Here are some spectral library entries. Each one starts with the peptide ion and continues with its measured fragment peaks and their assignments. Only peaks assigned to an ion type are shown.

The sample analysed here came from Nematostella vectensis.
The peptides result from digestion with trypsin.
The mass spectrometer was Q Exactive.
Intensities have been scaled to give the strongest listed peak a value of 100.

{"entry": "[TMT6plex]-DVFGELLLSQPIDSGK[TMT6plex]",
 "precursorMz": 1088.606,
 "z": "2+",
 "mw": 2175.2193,
 "mz_array": [230.167, 345.193, 376.271, 416.265, 433.292, 444.260, 520.322, 563.332, 591.326, 635.348, 648.346, 749.393, 777.387, 845.482, 862.476, 890.470, 955.528, 956.512, 973.538, 975.559, 1003.552, 1060.569, 1116.636, 1173.653, 1185.657, 1203.667, 1286.734, 1313.713, 1331.723, 1399.818, 1585.879, 1656.881, 1732.945],
 "intensity_array": [51, 50, 18, 21, 17, 34, 81, 8, 24, 24, 16, 15, 68, 100, 9, 65, 5, 13, 9, 7, 66, 40, 36, 28, 10, 14, 15, 13, 12, 10, 8, 6, 5],
 "ann": ["whole tag", "b1", "y1", "a2", "y2", "b2", "y3", "a3", "b3", "y4", "b4", "a5", "b5", "y6", "a6", "b6", "y7-H2O", "y7-NH3", "y7", "a7", "b7", "y8", "b8", "y9", "b9-H2O", "b9", "y10", "b10-H2O", "b10", "y11", "y13", "b13", "y14"]}
Posterior probability: 0.99

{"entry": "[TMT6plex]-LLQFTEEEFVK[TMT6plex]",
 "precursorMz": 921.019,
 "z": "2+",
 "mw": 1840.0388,
 "mz_array": [120.079, 230.167, 315.255, 343.249, 376.271, 428.337, 456.332, 475.338, 584.389, 622.404, 731.455, 751.444, 832.502, 880.486, 961.542, 1009.527, 1090.585, 1110.574, 1219.624, 1257.639, 1366.688, 1367.693],
 "intensity_array": [11, 100, 25, 56, 48, 6, 35, 17, 31, 16, 10, 8, 5, 7, 7, 5, 7, 9, 10, 7, 5, 13],
 "ann": ["F immonium", "whole tag", "a1", "b1", "y1", "a2", "b2", "y2", "b3", "y3", "b4", "y4", "b5", "y5", "b6", "y6", "b7", "y7", "b8", "y8", "b9", "y9-H2O"]}
Posterior probability: 0.99

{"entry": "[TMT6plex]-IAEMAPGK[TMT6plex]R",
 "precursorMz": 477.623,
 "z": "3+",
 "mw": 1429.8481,
 "mz_array": [104.053, 112.087, 175.118, 230.169, 315.258, 343.253, 414.290, 543.332, 669.422, 674.371, 686.448, 745.409, 757.485, 888.525, 1017.570, 1088.603],
 "intensity_array": [45, 14, 53, 100, 20, 24, 24, 97, 97, 64, 47, 34, 19, 62, 12, 63],
 "ann": ["M immonium", "R-NH3 immonium", "y1", "whole tag", "a1", "b1", "b2", "b3", "y4-NH3", "b4", "y4", "b5", "y5", "y6", "y7", "y8"]}
Posterior probability: 0.99

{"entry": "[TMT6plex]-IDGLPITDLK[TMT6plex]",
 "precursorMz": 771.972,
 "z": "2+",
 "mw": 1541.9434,
 "mz_array": [230.167, 315.255, 343.250, 376.271, 427.214, 458.276, 489.354, 515.297, 600.385, 628.380, 915.560, 1085.666],
 "intensity_array": [100, 22, 30, 24, 4, 22, 32, 18, 17, 23, 19, 5],
 "ann": ["whole tag", "a1", "b1", "y1", "int(PITD)", "b2", "y2", "b3", "a4", "b4", "y6", "y8"]}
Posterior probability: 0.99

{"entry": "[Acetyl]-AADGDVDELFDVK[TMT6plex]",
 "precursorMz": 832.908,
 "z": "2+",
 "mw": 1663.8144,
 "mz_array": [114.054, 120.079, 173.054, 185.090, 187.069, 230.167, 244.090, 288.079, 300.115, 357.136, 359.115, 376.271, 387.147, 472.162, 475.338, 571.228, 590.362, 737.430, 850.512, 979.553, 1094.579],
 "intensity_array": [9, 9, 7, 25, 26, 47, 13, 38, 19, 8, 70, 100, 8, 33, 65, 8, 43, 58, 25, 12, 28],
 "ann": ["b1", "F immonium", "int(DG)", "b2", "int(AD)", "whole tag", "int(ADG)", "int(DGD)", "b3", "b4", "int(ADGD)", "y1", "int(DGDV)", "b5", "y2", "b6", "y3", "y4", "y5", "y6", "y7"]}
Posterior probability: 0.99